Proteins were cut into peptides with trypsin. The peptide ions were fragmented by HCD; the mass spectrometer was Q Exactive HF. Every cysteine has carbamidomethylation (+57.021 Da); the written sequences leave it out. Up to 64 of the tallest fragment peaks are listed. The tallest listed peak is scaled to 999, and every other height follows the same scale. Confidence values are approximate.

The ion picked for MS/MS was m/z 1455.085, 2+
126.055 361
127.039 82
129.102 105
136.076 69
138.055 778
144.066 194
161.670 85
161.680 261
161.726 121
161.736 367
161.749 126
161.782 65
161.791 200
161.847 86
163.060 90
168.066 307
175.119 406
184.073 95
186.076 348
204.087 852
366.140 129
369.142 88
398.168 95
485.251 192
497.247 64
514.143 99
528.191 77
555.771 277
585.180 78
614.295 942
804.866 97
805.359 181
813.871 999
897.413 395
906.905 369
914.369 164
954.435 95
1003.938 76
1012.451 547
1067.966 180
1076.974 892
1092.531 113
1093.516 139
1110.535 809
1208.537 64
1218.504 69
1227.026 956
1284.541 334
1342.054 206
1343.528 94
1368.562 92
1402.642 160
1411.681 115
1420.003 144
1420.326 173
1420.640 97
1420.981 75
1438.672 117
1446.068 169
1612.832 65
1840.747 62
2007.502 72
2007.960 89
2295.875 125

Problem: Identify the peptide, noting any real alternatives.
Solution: (pyro)-QDDDGAGDEPNADQLCDGRPADEYFR
Certainty: near certain

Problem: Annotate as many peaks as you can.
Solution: 136.076 (imm Y), 175.119 (y1), 398.168 (int(PNAD)), 485.251 (y3), 514.143 (b5), 585.180 (b6), 614.295 (y4), 804.866 (y13-H2O^2+), 805.359 (y13-NH3^2+), 813.871 (y13^2+), 897.413 (y7), 906.905 (y15^2+), 1003.938 (y17-NH3^2+), 1012.451 (y17^2+), 1067.966 (y18-H2O^2+), 1076.974 (y18^2+), 1092.531 (y9-H2O), 1093.516 (y9-NH3), 1110.535 (y9), 1208.537 (y10-NH3), 1218.504 (y22-NH3^2+), 1227.026 (y22^2+), 1284.541 (y23^2+), 1342.054 (y24^2+), 1368.562 (y11-NH3), 1446.068 (precursor-H2O^2+), 2295.875 (b22)

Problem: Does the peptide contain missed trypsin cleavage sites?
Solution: Count: 0.